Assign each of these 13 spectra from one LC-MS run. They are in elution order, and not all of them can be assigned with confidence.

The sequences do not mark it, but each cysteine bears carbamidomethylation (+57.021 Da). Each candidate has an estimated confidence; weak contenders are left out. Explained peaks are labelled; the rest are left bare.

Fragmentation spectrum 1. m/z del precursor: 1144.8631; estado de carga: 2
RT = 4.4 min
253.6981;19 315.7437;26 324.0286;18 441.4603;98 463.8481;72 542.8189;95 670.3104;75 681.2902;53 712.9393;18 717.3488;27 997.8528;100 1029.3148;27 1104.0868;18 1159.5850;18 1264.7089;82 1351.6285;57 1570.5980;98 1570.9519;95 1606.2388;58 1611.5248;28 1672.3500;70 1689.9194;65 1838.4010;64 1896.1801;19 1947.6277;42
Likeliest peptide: not identified

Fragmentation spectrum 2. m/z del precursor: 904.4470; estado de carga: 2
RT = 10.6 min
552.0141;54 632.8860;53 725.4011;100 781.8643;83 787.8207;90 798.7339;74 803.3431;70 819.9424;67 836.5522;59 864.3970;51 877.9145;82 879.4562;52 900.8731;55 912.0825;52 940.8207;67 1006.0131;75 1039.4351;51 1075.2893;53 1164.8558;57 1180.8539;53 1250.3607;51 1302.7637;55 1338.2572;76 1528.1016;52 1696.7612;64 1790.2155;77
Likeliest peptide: no reliable match

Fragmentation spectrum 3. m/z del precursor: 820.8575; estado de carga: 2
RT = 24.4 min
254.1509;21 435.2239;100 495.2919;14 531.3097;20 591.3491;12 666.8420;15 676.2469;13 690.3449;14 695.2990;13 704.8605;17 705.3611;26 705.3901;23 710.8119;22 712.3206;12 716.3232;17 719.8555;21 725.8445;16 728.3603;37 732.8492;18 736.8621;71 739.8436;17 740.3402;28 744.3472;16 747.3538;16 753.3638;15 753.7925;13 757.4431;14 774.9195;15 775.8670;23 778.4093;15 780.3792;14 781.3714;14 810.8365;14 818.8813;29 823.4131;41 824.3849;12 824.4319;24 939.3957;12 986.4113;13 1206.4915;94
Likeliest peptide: unknown

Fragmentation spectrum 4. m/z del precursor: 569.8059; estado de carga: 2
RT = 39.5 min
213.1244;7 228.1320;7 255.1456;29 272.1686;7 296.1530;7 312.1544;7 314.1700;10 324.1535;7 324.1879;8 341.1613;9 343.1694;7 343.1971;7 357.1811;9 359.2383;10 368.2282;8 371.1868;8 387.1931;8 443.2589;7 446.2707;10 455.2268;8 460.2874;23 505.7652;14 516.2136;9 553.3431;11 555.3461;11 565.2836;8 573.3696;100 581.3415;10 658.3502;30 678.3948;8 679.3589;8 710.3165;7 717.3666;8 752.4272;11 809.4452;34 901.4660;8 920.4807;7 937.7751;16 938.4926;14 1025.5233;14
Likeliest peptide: not identified

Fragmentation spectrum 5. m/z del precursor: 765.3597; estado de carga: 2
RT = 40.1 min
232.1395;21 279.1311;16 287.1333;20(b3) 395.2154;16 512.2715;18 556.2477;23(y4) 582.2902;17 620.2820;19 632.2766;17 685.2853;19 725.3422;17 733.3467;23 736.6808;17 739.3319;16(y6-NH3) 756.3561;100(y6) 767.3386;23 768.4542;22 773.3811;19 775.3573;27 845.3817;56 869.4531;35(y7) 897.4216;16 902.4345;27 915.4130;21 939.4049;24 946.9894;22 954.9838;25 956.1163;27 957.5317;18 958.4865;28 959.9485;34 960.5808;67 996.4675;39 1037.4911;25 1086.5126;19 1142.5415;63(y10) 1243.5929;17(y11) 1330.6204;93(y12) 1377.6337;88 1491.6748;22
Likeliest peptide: AQSTGDTISLDYMK, probability 0.90
PTMs: none
Monoisotopic mass: 1528.7079 Da
Intensity explained: 30%

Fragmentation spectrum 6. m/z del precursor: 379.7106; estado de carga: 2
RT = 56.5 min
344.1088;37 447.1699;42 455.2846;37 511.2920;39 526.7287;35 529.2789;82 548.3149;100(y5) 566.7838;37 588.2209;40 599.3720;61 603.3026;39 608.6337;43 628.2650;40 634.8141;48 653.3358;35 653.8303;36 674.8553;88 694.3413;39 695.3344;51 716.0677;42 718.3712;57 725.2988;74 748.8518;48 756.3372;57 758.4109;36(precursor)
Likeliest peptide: [Gln->pyro-Glu]-QVSRSAK, probability 0.50

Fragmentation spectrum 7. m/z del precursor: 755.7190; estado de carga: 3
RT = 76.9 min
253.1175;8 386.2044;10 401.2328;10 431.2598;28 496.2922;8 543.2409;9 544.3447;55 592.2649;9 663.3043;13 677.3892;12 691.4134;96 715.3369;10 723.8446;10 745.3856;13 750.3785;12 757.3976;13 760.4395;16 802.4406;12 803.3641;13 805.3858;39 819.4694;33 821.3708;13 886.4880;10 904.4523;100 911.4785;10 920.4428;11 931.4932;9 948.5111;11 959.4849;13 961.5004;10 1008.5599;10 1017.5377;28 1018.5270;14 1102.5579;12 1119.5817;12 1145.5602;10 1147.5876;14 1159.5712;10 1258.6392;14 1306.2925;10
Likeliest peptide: unassigned

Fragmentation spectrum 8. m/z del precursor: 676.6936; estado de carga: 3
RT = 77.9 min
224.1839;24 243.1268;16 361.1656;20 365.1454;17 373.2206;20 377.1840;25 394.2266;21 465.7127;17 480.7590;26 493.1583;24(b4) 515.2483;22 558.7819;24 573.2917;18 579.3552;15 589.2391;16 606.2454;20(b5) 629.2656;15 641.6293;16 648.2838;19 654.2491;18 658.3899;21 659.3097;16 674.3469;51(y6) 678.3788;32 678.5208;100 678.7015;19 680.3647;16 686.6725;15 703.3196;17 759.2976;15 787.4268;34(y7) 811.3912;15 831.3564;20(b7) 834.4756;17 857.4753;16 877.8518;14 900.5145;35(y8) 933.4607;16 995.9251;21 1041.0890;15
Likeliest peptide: M[Oxidation]EESIPQVVVLLEAAVER, probability 0.90
PTMs: oxidation on M1
Monoisotopic mass: 2027.0609 Da
Intensity explained: 21%

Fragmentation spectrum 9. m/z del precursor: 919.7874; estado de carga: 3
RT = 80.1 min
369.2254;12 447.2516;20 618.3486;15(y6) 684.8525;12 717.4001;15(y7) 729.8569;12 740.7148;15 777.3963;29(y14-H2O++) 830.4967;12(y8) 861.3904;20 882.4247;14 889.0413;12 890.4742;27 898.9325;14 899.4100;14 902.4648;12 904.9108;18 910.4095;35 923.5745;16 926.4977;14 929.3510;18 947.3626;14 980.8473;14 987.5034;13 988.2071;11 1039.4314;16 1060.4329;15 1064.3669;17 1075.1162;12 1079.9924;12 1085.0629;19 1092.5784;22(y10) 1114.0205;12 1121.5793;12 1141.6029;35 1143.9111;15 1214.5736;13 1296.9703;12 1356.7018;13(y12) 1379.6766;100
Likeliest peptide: VLSLDDQTQWNTTYMMLVAASELK, probability 0.60

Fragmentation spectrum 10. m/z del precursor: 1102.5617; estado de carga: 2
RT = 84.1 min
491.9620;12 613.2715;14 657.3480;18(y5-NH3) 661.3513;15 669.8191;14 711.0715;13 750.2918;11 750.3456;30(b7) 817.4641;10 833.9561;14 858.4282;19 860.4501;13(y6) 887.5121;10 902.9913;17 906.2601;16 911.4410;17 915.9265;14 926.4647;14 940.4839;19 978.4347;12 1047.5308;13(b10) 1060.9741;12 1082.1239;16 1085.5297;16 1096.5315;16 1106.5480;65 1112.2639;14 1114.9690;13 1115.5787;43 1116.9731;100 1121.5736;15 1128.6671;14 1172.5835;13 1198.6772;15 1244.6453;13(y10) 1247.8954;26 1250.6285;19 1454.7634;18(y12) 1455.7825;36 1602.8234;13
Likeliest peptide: EAMSAIFPLSPSLWLEWAR, probability 0.50

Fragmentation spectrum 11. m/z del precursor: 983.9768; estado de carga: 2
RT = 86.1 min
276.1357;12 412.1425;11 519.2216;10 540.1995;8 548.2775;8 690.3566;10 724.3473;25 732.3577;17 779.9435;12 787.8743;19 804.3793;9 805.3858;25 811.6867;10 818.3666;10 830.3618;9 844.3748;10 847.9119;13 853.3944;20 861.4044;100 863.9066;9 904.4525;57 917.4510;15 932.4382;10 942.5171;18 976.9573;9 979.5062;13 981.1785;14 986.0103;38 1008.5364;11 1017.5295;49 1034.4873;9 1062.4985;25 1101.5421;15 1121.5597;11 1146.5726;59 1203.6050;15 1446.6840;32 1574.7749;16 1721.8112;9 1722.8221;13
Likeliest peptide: no peptide assigned

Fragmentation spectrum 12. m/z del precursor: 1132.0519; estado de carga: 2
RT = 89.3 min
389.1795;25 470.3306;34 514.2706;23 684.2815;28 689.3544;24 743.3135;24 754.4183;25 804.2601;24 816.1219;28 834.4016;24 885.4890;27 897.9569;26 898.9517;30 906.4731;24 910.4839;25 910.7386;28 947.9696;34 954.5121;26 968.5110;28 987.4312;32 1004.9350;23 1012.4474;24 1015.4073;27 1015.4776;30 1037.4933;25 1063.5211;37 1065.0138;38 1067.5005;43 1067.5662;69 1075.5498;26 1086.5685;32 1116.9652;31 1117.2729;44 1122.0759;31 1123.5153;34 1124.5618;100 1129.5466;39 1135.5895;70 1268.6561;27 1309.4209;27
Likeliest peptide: unassigned

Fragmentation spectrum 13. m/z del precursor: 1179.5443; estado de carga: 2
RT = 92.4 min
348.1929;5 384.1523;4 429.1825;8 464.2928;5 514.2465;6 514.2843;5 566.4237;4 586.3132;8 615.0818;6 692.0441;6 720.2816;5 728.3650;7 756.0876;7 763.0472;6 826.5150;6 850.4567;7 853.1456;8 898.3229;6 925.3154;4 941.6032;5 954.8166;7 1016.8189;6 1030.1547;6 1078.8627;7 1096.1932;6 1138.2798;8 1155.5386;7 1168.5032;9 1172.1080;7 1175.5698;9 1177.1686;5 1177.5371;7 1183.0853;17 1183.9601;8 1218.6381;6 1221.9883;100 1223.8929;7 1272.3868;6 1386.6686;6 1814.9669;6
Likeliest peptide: no reliable match

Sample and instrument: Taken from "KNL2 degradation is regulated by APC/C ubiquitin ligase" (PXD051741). The sample originates from Arabidopsis thaliana. GS-tagged KNL2 was affinity-purified on IgG magnetic beads from PSB-D cell extracts, separated by SDS-PAGE, and the gel lanes were sliced and digested in-gel with trypsin. Peptides were run on a C18 nanoLC coupled to a maXis plus UHR-QTOF with DDA and CID. Sample conditions: extract: IgG bead affinity purification, in-gel tryptic digest. Proteolytic enzyme: trypsin. Recorded on maXis.